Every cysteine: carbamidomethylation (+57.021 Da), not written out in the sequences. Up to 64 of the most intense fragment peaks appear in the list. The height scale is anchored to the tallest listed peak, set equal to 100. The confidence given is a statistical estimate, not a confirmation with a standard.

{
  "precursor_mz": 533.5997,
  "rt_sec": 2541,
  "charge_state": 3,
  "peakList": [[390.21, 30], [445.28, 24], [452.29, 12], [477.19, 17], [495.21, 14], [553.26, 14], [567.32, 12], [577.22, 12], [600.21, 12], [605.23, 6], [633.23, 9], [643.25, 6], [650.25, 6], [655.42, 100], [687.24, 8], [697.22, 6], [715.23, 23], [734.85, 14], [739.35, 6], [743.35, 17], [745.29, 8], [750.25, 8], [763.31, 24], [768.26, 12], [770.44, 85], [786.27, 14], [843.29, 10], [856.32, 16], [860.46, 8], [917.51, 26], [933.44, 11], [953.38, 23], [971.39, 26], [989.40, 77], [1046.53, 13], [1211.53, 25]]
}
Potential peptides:
1. IGIINVPEWYDAGK + an aluminium ion in place of three protons (+23.958 Da) (site open) (about even)
Labelled peaks: [(553.26, "y5"), (739.35, "y6"), (989.40, "y8"), (495.21, "y8^2"), (743.35, "y13^2"), (860.46, "b8"), (1046.53, "b9"), (971.39, "y8-H2O"), (734.85, "y13-NH3^2"), (600.21, "int(PE[Cation:Al]WY)"), (715.23, "int(PE[Cation:Al]WYD)"), (786.27, "int(PE[Cation:Al]WYDA)")]

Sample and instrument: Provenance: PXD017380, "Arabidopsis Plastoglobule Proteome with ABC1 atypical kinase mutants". The sample was taken from Arabidopsis thaliana. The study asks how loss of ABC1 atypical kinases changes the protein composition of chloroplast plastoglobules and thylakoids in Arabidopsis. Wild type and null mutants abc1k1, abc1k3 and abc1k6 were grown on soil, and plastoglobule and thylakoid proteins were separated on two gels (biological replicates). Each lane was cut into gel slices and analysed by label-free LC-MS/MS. Sample conditions: strain: Col-0; time: 2.5 weeks growth; medium: soil, 16 hour photoperiod. enzyme=trypsin. Instrument of acquisition: Q Exactive.